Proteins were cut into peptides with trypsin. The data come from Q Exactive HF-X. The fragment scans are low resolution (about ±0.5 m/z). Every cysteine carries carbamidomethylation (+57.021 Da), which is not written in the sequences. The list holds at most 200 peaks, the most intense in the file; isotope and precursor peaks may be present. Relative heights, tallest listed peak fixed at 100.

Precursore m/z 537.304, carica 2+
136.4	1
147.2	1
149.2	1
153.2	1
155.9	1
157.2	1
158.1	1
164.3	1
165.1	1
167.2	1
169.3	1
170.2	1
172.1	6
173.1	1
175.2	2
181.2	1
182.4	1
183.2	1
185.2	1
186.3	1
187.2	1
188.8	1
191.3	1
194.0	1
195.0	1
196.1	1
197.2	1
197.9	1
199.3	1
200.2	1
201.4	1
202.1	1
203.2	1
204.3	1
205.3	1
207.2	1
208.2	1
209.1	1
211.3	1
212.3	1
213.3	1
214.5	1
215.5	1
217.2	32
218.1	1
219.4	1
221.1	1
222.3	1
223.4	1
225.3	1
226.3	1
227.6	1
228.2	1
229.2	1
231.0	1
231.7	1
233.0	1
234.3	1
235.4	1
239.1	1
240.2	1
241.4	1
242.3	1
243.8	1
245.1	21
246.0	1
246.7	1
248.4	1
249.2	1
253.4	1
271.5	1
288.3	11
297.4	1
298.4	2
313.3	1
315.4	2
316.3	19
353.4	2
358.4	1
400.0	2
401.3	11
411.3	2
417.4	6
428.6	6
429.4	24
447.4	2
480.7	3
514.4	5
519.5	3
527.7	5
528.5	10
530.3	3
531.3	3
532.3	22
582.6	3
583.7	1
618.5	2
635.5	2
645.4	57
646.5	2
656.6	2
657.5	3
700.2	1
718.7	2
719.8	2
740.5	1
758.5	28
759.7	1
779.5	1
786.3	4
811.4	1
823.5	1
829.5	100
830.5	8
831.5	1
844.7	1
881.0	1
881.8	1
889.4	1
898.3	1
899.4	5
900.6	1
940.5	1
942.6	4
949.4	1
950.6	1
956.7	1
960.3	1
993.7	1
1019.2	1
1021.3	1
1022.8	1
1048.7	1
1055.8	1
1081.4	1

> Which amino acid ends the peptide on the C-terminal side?
R = arginine.

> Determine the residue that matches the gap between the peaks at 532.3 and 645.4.
Measured gap 113.1 versus residue mass 113.1: a match to leucine or isoleucine (L/I).

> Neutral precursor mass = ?
From (m/z − 1.00728) × 2 we get 1072.593 Da.

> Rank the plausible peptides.
MIALIDEIR
P(correct): 99%

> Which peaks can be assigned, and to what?
- y1, 175.2
- a2, 217.2
- b2, 245.1
- y2 or a3, 288.3
- b3-H2O, 298.4
- b3, 316.3
- a4, 401.3
- y3, 417.4
- b4, 429.4
- precursor-H2O^2, 528.5
- y4, 532.3
- y5, 645.4
- y5+i, 646.5
- b6, 657.5
- y6, 758.5
- y6+i, 759.7
- y7, 829.5
- y7+i, 830.5
- y8, 942.6

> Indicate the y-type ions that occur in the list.
y1, y3, y4, y5, y6, y7 and y8.

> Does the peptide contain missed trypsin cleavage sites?
No.

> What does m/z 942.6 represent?
The annotation at m/z 942.6 is y8, which stands for the last 8 residues (IALIDEIR), charge 1+.

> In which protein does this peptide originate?
Chorismate synthase (aroC, B1XIM6, Picosynechococcus sp.), residues 193 to 201.